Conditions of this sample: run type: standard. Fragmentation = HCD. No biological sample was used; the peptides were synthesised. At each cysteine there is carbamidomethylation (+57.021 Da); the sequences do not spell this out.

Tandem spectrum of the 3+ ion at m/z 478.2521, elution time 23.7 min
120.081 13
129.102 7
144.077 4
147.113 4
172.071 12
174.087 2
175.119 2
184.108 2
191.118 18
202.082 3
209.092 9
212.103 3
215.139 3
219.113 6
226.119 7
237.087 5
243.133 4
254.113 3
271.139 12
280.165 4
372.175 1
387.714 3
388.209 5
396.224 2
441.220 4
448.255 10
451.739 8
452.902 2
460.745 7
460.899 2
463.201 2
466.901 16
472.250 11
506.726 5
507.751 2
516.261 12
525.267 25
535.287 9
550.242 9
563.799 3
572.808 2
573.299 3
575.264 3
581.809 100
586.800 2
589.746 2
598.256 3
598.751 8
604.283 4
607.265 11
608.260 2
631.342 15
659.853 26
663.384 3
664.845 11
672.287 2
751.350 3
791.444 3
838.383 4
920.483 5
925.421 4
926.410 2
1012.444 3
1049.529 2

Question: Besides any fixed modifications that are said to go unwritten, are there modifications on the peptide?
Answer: Negative.

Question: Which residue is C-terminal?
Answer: Lysine [K].

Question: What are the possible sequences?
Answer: NGVLEEQKSPGFK
Certainty: 99%

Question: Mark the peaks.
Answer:
| m/z | ion |
|---|---|
| 120.081 | immonium F |
| 129.102 | y1-H2O |
| 144.077 | a2 |
| 147.113 | y1 |
| 172.071 | b2 |
| 215.139 | LE-CO internal |
| 243.133 | LE internal |
| 254.113 | b3-NH3 |
| 271.139 | b3 |
| 372.175 | LEE internal |
| 387.714 | y7-NH3(2+) |
| 388.209 | y10(3+) |
| 396.224 | y7(2+) |
| 441.220 | b8-NH3(2+) |
| 448.255 | y4 |
| 451.739 | y8-H2O(2+) |
| 460.745 | y8(2+) |
| 472.250 | parent-H2O(3+) |
| 516.261 | y9-H2O(2+) |
| 525.267 | y9(2+) |
| 535.287 | y5 |
| 572.808 | y10-H2O(2+) |
| 573.299 | y10-NH3(2+) |
| 581.809 | y10(2+) |
| 631.342 | y11(2+) |
| 659.853 | y12(2+) |
| 663.384 | y6 |
| 791.444 | y7 |
| 920.483 | y8 |
| 1049.529 | y9 |